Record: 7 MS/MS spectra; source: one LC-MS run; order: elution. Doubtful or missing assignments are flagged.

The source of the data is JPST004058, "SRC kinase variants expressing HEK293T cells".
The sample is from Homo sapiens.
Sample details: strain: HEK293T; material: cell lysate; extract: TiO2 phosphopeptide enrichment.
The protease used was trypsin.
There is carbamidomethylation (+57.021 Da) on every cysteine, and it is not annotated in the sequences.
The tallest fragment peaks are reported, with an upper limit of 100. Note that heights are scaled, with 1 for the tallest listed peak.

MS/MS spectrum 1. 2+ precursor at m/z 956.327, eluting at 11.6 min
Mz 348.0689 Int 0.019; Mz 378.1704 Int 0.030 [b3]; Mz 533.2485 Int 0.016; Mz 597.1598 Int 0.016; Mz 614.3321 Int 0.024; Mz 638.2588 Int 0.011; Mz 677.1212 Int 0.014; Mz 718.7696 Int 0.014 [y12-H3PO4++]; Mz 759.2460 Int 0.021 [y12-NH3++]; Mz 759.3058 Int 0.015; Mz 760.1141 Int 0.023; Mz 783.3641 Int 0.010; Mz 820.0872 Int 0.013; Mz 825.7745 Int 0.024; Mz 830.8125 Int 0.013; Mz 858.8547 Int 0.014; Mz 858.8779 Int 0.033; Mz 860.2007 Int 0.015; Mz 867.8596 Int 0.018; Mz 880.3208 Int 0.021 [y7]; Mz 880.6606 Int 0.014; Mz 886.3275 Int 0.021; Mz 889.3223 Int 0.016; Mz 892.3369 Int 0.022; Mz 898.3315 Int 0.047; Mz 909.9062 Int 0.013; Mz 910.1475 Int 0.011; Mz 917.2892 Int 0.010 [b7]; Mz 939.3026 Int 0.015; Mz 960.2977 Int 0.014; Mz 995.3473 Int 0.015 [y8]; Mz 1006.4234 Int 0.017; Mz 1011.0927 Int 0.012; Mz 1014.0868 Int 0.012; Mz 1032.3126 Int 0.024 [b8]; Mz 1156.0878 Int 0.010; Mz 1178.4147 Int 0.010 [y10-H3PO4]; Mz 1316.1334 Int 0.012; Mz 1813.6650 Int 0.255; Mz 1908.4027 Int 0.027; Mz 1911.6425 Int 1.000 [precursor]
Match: YVDEENS[Phospho]DGETS[Phospho]NHR
Conf.: 0.45
Alternatives: YVDEENS[Phospho]DGET[Phospho]SNHR - 0.25; Y[Phospho]VDEENSDGETS[Phospho]NHR - 0.10; Y[Phospho]VDEENSDGET[Phospho]SNHR - 0.05

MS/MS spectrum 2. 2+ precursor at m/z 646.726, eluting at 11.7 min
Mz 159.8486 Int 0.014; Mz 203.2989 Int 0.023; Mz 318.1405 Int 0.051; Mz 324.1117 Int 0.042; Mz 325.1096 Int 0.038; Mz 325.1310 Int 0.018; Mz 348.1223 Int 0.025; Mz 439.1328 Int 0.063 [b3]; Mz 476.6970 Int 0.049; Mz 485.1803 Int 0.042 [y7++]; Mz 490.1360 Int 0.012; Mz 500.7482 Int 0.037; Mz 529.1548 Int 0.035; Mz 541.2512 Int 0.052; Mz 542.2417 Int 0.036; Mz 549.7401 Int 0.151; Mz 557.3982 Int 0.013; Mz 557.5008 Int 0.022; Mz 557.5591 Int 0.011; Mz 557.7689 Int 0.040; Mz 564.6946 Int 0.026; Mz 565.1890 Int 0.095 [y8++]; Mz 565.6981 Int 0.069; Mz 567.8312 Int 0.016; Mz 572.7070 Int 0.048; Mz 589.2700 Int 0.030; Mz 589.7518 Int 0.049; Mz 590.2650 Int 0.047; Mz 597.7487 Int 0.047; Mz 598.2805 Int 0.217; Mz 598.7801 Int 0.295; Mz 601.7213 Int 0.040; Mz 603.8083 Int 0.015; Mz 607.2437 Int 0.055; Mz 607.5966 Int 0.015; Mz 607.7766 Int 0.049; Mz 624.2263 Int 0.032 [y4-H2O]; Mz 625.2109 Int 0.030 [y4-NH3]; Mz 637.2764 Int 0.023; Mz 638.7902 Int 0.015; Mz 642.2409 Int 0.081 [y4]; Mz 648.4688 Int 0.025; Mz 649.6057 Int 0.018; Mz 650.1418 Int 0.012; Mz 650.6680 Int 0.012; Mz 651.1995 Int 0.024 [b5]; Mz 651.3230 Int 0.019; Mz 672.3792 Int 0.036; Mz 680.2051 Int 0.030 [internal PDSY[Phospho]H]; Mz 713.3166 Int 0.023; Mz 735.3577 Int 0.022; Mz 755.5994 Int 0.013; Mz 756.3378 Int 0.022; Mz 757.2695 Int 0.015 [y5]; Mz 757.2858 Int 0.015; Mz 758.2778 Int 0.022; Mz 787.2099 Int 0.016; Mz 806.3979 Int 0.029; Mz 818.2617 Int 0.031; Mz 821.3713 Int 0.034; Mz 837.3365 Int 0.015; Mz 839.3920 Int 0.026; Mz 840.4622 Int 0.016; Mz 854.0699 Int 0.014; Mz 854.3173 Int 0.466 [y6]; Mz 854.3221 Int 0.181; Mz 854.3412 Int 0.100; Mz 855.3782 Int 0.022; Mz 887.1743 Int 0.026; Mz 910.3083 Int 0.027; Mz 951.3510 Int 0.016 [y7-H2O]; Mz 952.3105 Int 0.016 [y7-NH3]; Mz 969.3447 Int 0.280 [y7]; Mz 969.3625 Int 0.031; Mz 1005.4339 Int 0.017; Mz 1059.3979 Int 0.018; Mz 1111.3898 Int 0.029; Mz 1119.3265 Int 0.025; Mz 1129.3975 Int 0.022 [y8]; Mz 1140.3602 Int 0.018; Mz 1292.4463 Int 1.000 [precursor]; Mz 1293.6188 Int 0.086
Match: YCDPDSY[Phospho]HR
Conf.: 0.99
Chemical formula: C51H70N15O21PS
Theoretical neutral mass: 1291.4329 Da
Matched intensity: 45%
Cleavages seen: 5 of 8

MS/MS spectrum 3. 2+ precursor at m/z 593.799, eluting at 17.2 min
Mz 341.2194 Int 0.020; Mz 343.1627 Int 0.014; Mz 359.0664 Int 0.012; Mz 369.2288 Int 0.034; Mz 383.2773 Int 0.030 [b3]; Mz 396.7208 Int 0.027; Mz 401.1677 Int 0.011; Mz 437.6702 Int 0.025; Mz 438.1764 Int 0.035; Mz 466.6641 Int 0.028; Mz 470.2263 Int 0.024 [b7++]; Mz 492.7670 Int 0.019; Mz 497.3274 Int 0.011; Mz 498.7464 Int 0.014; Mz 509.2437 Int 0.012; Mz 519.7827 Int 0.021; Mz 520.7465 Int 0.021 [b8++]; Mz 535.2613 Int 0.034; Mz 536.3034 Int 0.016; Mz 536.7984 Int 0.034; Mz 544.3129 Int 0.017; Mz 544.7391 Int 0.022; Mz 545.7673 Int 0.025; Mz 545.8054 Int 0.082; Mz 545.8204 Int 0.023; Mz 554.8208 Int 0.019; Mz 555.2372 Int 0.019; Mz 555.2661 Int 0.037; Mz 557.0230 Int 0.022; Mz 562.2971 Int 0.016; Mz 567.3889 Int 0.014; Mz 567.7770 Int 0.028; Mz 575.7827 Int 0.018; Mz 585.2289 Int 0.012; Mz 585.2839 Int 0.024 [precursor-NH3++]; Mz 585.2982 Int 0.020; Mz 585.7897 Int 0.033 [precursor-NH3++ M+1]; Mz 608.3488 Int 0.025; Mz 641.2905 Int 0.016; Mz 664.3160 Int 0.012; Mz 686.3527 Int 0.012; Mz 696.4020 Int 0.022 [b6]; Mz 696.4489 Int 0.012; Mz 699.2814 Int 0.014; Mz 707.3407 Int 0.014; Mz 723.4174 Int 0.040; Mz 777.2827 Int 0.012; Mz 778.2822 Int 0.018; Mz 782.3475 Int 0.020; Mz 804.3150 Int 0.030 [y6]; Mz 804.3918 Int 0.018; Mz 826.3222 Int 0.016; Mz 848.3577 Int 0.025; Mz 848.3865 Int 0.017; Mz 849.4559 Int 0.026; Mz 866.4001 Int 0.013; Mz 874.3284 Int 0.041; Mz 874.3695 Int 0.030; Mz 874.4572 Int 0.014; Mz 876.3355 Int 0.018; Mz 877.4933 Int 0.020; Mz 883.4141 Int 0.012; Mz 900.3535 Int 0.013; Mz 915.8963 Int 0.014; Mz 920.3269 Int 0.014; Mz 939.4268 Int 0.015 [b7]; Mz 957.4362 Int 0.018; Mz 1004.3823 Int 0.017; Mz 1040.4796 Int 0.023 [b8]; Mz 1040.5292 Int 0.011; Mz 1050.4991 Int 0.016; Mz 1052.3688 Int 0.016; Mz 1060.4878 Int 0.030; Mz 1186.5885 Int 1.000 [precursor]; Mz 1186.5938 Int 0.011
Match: ILRPSEY[Phospho]TK
Conf.: 0.90
Chemical formula: C50H84N13O18P
Theoretical neutral mass: 1185.5795 Da
Matched intensity: 48%
Cleavages seen: 4 of 8

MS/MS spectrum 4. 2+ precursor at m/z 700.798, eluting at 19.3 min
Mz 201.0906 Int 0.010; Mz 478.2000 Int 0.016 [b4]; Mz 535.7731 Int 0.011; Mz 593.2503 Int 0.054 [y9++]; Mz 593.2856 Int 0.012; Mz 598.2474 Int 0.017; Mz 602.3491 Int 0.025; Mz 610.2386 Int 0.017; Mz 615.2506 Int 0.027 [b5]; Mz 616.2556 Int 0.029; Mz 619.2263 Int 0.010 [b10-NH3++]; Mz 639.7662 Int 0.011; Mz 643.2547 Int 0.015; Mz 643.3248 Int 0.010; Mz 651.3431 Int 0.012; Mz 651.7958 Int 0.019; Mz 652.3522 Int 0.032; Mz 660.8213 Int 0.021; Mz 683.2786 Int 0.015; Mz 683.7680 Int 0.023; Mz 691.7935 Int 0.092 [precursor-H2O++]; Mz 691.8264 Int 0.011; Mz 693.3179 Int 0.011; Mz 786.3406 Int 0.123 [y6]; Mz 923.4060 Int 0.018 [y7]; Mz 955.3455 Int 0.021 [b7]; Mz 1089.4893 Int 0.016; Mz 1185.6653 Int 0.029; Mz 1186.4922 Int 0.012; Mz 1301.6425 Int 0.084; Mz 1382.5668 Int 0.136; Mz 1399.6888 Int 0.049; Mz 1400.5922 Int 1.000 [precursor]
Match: NTFDHPY[Phospho]PTTK
Conf.: 0.85
Chemical formula: C60H86N15O22P
Theoretical neutral mass: 1399.5809 Da
Matched intensity: 68%
Cleavages seen: 4 of 10

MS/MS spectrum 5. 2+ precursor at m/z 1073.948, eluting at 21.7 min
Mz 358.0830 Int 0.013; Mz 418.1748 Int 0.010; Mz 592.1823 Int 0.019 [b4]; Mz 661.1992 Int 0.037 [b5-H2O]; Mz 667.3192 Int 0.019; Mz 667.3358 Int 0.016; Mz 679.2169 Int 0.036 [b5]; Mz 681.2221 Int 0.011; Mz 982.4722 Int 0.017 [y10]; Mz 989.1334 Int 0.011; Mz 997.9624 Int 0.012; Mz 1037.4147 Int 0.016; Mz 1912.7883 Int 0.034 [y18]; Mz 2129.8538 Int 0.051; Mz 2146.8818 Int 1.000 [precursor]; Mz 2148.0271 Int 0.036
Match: SFNY[Phospho]SPNSSTSEVSSTSASK
Conf.: 0.90
Chemical formula: C85H132N23O40P
Theoretical neutral mass: 2145.8740 Da
Matched intensity: 86%
Cleavages seen: 4 of 19

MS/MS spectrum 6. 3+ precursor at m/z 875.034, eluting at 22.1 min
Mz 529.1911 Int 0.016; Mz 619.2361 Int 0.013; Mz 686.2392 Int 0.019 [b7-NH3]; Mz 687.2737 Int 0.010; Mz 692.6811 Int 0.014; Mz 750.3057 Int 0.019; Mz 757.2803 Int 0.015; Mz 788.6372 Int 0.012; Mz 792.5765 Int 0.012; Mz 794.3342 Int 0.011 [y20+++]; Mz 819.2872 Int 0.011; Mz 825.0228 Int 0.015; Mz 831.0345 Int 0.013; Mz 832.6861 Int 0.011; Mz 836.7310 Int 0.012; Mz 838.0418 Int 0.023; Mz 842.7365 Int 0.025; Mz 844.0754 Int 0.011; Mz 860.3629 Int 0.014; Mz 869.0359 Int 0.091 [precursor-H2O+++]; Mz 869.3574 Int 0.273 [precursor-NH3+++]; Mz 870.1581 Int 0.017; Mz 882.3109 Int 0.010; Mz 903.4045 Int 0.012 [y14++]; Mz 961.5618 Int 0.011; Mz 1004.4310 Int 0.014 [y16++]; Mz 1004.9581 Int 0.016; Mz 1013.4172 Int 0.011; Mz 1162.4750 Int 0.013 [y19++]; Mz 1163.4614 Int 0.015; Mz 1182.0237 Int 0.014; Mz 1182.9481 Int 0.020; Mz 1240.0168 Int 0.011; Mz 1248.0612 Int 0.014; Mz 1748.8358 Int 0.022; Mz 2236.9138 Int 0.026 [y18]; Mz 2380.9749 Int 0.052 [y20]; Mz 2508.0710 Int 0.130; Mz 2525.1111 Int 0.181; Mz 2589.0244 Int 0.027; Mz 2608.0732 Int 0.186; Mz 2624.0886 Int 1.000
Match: QNGSNDSDRY[Phospho]SDNEEDSKIELK
Conf.: 0.55

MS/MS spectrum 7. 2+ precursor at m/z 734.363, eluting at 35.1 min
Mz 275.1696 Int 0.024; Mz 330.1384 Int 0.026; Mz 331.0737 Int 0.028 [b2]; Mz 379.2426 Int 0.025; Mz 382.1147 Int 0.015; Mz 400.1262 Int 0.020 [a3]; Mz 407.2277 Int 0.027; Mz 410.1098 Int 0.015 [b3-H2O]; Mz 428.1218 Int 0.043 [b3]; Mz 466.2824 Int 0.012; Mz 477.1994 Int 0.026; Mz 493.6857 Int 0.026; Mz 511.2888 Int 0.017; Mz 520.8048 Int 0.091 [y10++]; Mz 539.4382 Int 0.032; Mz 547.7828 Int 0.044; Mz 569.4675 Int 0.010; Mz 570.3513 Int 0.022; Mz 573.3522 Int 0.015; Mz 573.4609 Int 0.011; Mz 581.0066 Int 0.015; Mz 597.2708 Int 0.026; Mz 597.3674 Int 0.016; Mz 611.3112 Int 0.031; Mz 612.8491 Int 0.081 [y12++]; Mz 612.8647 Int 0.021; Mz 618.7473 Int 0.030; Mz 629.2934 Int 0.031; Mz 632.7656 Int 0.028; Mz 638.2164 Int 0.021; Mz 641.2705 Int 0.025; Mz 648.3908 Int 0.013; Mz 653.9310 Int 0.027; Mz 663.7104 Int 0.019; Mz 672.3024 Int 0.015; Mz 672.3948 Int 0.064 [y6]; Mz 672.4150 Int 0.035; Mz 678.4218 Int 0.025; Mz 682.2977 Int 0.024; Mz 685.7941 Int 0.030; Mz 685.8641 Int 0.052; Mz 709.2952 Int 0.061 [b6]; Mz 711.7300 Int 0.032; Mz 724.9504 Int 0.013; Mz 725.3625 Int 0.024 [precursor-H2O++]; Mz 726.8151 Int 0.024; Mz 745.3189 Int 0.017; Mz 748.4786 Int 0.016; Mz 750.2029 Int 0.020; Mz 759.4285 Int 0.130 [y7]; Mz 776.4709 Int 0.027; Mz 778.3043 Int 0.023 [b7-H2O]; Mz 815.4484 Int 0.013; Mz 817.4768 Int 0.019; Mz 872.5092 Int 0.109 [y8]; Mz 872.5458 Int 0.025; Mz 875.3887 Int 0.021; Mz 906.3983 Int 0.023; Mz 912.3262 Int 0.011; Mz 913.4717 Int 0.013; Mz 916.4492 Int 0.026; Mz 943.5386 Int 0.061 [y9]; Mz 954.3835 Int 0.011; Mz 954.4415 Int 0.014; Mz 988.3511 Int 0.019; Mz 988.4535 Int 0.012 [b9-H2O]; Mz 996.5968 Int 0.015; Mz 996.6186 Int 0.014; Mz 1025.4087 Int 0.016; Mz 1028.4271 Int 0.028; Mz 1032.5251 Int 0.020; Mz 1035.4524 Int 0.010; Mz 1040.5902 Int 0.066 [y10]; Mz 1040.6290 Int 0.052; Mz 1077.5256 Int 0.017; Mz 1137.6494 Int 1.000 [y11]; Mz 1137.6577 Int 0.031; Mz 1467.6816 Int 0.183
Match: Y[Phospho]SPPAISPLVSEK
Conf.: 0.95
Chemical formula: C64H103N14O23P
Theoretical neutral mass: 1466.7058 Da
Matched intensity: 54%
Cleavages seen: 7 of 12